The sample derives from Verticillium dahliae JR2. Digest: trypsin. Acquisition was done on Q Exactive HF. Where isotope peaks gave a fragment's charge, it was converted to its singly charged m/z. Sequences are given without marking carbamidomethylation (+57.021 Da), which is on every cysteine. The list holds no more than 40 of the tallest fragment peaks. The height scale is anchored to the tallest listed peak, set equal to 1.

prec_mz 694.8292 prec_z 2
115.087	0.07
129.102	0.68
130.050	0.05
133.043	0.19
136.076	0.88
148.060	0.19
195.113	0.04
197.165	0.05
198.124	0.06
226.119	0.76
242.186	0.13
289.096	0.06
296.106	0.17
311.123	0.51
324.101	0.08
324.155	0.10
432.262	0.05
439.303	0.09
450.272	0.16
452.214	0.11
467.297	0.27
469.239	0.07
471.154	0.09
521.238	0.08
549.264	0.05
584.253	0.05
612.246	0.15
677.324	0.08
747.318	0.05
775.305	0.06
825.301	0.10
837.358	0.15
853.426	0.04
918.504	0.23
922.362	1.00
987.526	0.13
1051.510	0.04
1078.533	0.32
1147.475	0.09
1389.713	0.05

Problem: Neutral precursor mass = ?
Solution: 1387.644 Da, the result of (m/z minus 1.00728) times 2.

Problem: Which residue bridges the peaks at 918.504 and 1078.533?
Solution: Difference 160.029, in line with cysteine (C) with carbamidomethylation (residue mass 160.031).

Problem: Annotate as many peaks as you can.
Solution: 148.060 y1 +E, 311.123 y2 +Y, 471.154 y3 +C, 825.301 y7, 922.362 y8 +P, 1147.475 y10 +PQ, 242.186 b2 +KI, 467.297 b4 +PQ, 918.504 b9, 1078.533 b10 +C, 130.050 y1-H2O, 450.272 b4-NH3, 439.303 a4, 195.113 internal PP, 198.124 internal PQ-CO, 226.119 internal PQ, 289.096 internal GAC, 296.106 internal CY-CO, 324.101 internal CY, 324.155 internal PPE, 452.214 internal QPPE, 549.264 internal PQPPE, 612.246 internal PPEGAC, 133.043 imm(C(cam)), 136.076 imm(Y)

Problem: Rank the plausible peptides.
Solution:
* KIPQPPEGACYE	confident

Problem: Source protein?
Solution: Uncharacterized protein (BJF96_g8061, A0A2J8DFC5), residues 131 to 142.

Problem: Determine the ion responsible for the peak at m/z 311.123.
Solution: Identity of m/z 311.123: y2 - the last 2 residues (YE), charge 1+.